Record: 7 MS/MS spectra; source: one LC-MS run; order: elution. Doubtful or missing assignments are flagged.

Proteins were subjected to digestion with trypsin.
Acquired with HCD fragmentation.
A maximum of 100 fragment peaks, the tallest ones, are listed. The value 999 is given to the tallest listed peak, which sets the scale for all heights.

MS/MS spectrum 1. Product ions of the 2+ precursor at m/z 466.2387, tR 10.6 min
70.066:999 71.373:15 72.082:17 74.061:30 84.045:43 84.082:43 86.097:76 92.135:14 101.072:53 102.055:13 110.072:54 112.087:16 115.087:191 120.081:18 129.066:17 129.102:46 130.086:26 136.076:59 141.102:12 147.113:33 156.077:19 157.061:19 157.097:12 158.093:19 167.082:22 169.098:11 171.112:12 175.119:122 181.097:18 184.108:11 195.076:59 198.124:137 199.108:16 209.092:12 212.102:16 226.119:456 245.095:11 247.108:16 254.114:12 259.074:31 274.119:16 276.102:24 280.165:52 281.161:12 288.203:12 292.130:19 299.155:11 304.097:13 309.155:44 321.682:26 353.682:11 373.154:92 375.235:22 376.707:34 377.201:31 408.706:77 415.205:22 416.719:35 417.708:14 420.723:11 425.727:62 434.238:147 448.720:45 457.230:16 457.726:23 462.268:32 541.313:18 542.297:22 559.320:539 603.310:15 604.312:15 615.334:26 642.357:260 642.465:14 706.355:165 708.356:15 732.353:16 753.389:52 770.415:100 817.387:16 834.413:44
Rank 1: PQM(ox)PSSLR
ID confidence: confident
Molecular formula: C38H66N12O13S; Calculated mass: 930.4593 Da; Mass error: +3.8 ppm
Fragment matches:
| m/z | ion |
|---|---|
| 175.119 | y1 +R |
| 288.203 | y2 +L |
| 375.235 | y3 +S |
| 462.268 | y4 +S |
| 559.320 | y5 +P |
| 280.165 | y5^2 |
| 706.355 | y6 +M(ox) |
| 353.682 | y6^2 |
| 834.413 | y7 +Q |
| 417.708 | y7^2 |
| 226.119 | b2 +PQ |
| 373.154 | b3 +M(ox) |
| 158.093 | y1-NH3 |
| 541.313 | y5-H2O |
| 542.297 | y5-NH3 |
| 642.357 | y6-CH4SO |
| 321.682 | y6-CH4SO^2 |
| 770.415 | y7-CH4SO |
| 817.387 | y7-NH3 |
| 408.706 | y7-H2O^2 |
| 209.092 | b2-NH3 |
| 309.155 | b3-CH4SO |
| 198.124 | a2 |
| 434.238 | precursor-CH4SO^2 |
| 457.230 | precursor-H2O^2 |
| 457.726 | precursor-NH3^2 |
| 245.095 | internal M(ox)P |
| 276.102 | internal QM(ox) |
| 70.066 | imm(P) |
| 84.045 | imm(Q-NH3) |
| 86.097 | imm(L/I) |
| 101.072 | imm(Q) |
| 112.087 | imm(R-NH3) |

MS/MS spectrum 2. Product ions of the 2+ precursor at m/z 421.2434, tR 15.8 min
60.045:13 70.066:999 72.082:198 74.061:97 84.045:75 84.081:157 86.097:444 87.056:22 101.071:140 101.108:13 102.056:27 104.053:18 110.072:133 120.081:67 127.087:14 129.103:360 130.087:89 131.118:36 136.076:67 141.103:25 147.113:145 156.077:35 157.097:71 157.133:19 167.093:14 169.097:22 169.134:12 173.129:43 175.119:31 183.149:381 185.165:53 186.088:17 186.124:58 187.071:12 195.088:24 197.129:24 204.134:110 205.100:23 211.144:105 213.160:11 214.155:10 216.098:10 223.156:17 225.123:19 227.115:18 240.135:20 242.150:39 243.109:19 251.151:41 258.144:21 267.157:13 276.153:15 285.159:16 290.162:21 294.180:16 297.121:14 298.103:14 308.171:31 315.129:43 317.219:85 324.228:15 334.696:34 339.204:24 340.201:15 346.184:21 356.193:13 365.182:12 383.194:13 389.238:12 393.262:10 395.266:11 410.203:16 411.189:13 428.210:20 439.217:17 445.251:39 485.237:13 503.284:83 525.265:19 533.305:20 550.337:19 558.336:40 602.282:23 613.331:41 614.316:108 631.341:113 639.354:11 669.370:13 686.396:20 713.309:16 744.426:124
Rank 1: PLQGELGK
ID confidence: confident
Molecular formula: C37H64N10O12; Calculated mass: 840.4705 Da; Mass error: +2.1 ppm
Fragment matches:
| m/z | ion |
|---|---|
| 147.113 | y1 +K |
| 204.134 | y2 +G |
| 317.219 | y3 +L |
| 503.284 | y5 +GE |
| 631.341 | y6 +Q |
| 744.426 | y7 +L |
| 211.144 | b2 +PL |
| 339.204 | b3 +Q |
| 525.265 | b5 +GE |
| 129.103 | y1-H2O |
| 130.087 | y1-NH3 |
| 186.124 | y2-H2O |
| 613.331 | y6-H2O |
| 614.316 | y6-NH3 |
| 183.149 | a2 |
| 186.088 | internal QG |
| 187.071 | internal GE |
| 214.155 | internal LQ-CO |
| 242.150 | internal LQ |
| 297.121 | internal QGE-H2O |
| 315.129 | internal QGE |
| 70.066 | imm(P) |
| 84.045 | imm(E-H2O) |
| 84.081 | imm(K-NH3) |
| 86.097 | imm(L/I) |
| 101.071 | imm(Q) |
| 101.108 | imm(K) |
| 102.056 | imm(E) |

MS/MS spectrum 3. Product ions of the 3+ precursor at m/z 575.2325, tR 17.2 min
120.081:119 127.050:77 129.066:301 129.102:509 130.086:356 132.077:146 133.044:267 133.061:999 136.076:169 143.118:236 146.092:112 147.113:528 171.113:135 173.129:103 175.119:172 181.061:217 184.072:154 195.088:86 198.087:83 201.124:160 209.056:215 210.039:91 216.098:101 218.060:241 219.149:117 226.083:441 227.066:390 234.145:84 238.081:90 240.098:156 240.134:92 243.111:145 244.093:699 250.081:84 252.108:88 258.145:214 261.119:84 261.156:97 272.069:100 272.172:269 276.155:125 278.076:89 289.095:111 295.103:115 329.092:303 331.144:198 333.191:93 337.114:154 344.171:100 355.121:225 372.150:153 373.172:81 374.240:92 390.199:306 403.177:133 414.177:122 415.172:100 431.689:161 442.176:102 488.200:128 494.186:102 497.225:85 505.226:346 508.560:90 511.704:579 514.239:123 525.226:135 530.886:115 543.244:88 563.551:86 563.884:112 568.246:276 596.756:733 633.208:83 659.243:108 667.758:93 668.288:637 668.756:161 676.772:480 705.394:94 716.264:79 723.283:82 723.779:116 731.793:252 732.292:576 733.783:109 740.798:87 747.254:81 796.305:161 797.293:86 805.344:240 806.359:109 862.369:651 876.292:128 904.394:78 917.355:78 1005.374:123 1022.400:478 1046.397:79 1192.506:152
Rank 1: N(deam)QQC(cam)GLC(cam)GHYDNEK
ID confidence: fairly confident
Lower-ranked matches: NQ(deam)QC(cam)GLC(cam)GHYDNEK - doubtful
Molecular formula: C68H102N22O27S2; Calculated mass: 1722.6726 Da; Mass error: +1.8 ppm
Fragment matches, taking the likeliest candidate:
| m/z | ion |
|---|---|
| 147.113 | y1 +K |
| 276.155 | y2 +E |
| 390.199 | y3 +N |
| 505.226 | y4 +D |
| 668.288 | y5 +Y |
| 805.344 | y6 +H |
| 403.177 | y6^2 |
| 862.369 | y7 +G |
| 431.689 | y7^2 |
| 1022.400 | y8 +C(cam) |
| 511.704 | y8^2 |
| 568.246 | y9^2 +L |
| 1192.506 | y10 +G |
| 596.756 | y10^2 |
| 676.772 | y11^2 +C(cam) |
| 740.798 | y12^2 +Q |
| 244.093 | b2 +N(deam)Q |
| 372.150 | b3 +Q |
| 129.102 | y1-H2O |
| 130.086 | y1-NH3 |
| 258.145 | y2-H2O |
| 373.172 | y3-NH3 |
| 488.200 | y4-NH3 |
| 1005.374 | y8-NH3 |
| 731.793 | y12-H2O^2 |
| 732.292 | y12-NH3^2 |
| 226.083 | b2-H2O |
| 227.066 | b2-NH3 |
| 355.121 | b3-NH3 |
| 216.098 | a2 |
| 143.118 | internal GL-CO |
| 171.113 | internal GL |
| 195.088 | internal GH |
| 218.060 | internal C(cam)G |
| 289.095 | internal QC(cam) |
| 331.144 | internal C(cam)GL |
| 133.044 | imm(C(cam)) |
| 136.076 | imm(Y) |

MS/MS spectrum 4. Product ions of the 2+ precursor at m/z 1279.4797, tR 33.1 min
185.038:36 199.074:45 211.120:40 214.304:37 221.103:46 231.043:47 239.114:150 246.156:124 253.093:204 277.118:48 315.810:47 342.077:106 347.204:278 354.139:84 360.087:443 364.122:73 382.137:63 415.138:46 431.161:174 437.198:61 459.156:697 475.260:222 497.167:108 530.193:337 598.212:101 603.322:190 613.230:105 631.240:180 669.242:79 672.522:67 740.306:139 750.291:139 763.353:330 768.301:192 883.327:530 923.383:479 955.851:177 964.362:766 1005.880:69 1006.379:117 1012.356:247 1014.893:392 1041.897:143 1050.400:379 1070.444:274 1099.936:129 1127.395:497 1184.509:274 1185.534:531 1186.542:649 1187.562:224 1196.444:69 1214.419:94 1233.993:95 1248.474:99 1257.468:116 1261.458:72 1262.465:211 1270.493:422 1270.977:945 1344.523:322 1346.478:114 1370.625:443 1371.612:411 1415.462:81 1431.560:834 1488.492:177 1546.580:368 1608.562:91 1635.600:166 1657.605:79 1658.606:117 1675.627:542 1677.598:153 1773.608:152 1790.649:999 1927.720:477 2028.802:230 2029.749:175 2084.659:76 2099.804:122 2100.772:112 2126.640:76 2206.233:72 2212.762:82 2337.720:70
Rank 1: C(pyrocam)SEVATHDEDSC(cam)NFC(cam)C(cam)QQTAR
ID confidence: leaning
Fragment matches:
| m/z | ion |
|---|---|
| 246.156 | y2 +AR |
| 347.204 | y3 +T |
| 475.260 | y4 +Q |
| 603.322 | y5 +Q |
| 763.353 | y6 +C(cam) |
| 923.383 | y7 +C(cam) |
| 1070.444 | y8 +F |
| 1184.509 | y9 +N |
| 1344.523 | y10 +C(cam) |
| 1431.560 | y11 +S |
| 1546.580 | y12 +D |
| 1675.627 | y13 +E |
| 1790.649 | y14 +D |
| 1927.720 | y15 +H |
| 964.362 | y15^2 |
| 1014.893 | y16^2 +T |
| 2099.804 | y17 +A |
| 1050.400 | y17^2 |
| 1099.936 | y18^2 +V |
| 231.043 | b2 +C(pyrocam)S |
| 360.087 | b3 +E |
| 459.156 | b4 +V |
| 530.193 | b5 +A |
| 631.240 | b6 +T |
| 768.301 | b7 +H |
| 883.327 | b8 +D |
| 1012.356 | b9 +E |
| 1127.395 | b10 +D |
| 1214.419 | b11 +S |
| 1488.492 | b13 +C(cam)N |
| 1657.605 | y13-H2O |
| 1658.606 | y13-NH3 |
| 1773.608 | y14-NH3 |
| 955.851 | y15-NH3^2 |
| 1005.880 | y16-H2O^2 |
| 1006.379 | y16-NH3^2 |
| 1041.897 | y17-NH3^2 |
| 342.077 | b3-H2O |
| 613.230 | b6-H2O |
| 750.291 | b7-H2O |
| 431.161 | a4 |
| 740.306 | a7 |
| 1270.977 | precursor-NH3^2 |
| 211.120 | internal TH-CO |
| 221.103 | internal TH-H2O |
| 239.114 | internal TH |
| 253.093 | internal HD |
| 354.139 | internal THD |
| 382.137 | internal HDE |
| 497.167 | internal HDED |

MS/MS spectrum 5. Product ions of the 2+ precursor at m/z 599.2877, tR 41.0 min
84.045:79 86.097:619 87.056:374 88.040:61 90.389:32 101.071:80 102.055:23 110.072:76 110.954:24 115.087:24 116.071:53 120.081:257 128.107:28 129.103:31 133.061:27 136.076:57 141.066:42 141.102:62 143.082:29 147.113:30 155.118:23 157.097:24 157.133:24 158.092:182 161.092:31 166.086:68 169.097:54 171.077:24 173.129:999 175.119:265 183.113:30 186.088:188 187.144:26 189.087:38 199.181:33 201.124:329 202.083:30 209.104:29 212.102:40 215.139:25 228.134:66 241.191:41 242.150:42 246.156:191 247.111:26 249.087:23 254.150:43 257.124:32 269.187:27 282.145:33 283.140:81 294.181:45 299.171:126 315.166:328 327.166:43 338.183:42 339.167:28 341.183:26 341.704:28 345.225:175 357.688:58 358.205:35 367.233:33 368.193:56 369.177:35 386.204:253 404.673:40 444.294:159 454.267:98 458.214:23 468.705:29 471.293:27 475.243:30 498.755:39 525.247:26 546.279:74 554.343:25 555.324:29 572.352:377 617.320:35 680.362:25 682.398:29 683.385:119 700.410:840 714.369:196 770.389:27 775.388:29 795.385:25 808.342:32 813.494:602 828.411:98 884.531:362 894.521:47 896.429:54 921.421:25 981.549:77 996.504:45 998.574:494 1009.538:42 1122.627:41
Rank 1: SNPANPAAHYR
ID confidence: fairly confident
Molecular formula: C51H76N18O16; Calculated mass: 1196.5687 Da; Mass error: -6.5 ppm
Fragment matches:
| m/z | ion |
|---|---|
| 175.119 | y1 +R |
| 338.183 | y2 +Y |
| 475.243 | y3 +H |
| 546.279 | y4 +A |
| 617.320 | y5 +A |
| 714.369 | y6 +P |
| 357.688 | y6^2 |
| 828.411 | y7 +N |
| 996.504 | y9 +PA |
| 498.755 | y9^2 |
| 202.083 | b2 +SN |
| 158.092 | y1-NH3 |
| 458.214 | y3-NH3 |
| 87.056 | imm(N) |
| 110.072 | imm(H) |
| 136.076 | imm(Y) |

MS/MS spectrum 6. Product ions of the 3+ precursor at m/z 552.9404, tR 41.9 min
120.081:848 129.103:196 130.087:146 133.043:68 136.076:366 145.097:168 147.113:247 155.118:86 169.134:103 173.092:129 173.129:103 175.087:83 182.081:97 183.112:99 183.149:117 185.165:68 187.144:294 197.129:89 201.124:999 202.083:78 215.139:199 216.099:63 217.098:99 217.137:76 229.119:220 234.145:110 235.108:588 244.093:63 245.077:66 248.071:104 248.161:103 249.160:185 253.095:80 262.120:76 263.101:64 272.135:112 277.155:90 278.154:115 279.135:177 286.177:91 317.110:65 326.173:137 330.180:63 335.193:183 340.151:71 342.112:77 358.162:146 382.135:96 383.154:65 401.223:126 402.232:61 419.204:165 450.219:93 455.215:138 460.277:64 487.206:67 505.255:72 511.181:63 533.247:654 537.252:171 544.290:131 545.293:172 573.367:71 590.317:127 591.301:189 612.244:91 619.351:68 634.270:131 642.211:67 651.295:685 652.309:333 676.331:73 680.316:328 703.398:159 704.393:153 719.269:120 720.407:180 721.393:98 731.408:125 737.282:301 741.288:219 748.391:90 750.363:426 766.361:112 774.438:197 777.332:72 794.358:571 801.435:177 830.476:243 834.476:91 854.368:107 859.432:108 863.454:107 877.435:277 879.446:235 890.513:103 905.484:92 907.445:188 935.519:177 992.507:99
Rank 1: RDFNFNLVNSDSTK
ID confidence: confident
Molecular formula: C71H109N21O25; Calculated mass: 1655.7903 Da; Mass error: +5.4 ppm
Fragment matches:
| m/z | ion |
|---|---|
| 147.113 | y1 +K |
| 248.161 | y2 +T |
| 335.193 | y3 +S |
| 450.219 | y4 +D |
| 537.252 | y5 +S |
| 651.295 | y6 +N |
| 750.363 | y7 +V |
| 863.454 | y8 +L |
| 272.135 | b2 +RD |
| 419.204 | b3 +F |
| 533.247 | b4 +N |
| 680.316 | b5 +F |
| 794.358 | b6 +N |
| 907.445 | b7 +L |
| 129.103 | y1-H2O |
| 130.087 | y1-NH3 |
| 217.098 | y4-NH3^2 |
| 634.270 | y6-NH3 |
| 777.332 | b6-NH3 |
| 505.255 | a4 |
| 766.361 | a6 |
| 879.446 | a7 |
| 317.110 | internal NSD |
| 120.081 | imm(F) |

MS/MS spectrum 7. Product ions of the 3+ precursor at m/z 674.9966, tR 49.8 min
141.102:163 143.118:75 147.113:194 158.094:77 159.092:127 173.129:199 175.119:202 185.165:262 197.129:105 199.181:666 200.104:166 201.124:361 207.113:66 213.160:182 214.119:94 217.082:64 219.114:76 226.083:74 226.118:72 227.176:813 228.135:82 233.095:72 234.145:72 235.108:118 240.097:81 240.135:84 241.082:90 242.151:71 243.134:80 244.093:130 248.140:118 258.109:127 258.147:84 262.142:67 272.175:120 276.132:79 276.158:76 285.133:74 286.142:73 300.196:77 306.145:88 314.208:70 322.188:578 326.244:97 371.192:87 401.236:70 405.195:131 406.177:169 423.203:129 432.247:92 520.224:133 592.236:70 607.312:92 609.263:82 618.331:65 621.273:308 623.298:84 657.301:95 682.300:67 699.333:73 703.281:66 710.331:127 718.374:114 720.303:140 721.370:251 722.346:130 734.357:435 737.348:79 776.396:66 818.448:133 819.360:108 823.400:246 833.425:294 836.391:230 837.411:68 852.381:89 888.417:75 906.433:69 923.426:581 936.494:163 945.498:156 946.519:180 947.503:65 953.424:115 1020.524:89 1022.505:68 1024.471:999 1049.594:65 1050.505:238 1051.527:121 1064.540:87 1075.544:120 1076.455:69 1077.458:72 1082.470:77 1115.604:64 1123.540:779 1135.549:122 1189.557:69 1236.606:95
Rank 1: YGQGADQVQELVLTDEEK picked at isotope +1
ID confidence: confident
Molecular formula: C86H136N22O34; Calculated mass: 2020.9589 Da
Fragment matches:
| m/z | ion |
|---|---|
| 147.113 | y1 +K |
| 276.158 | y2 +E |
| 405.195 | y3 +E |
| 520.224 | y4 +D |
| 621.273 | y5 +T |
| 734.357 | y6 +L |
| 833.425 | y7 +V |
| 946.519 | y8 +L |
| 1075.544 | y9 +E |
| 837.411 | y15^2 |
| 406.177 | b4 |
| 592.236 | b6 +AD |
| 720.303 | b7 +Q |
| 819.360 | b8 +V |
| 1076.455 | b10 +QE |
| 1189.557 | b11 +L |
| 258.147 | y2-H2O |
| 703.281 | b7-NH3 |
| 1077.458 | b10 M+1 |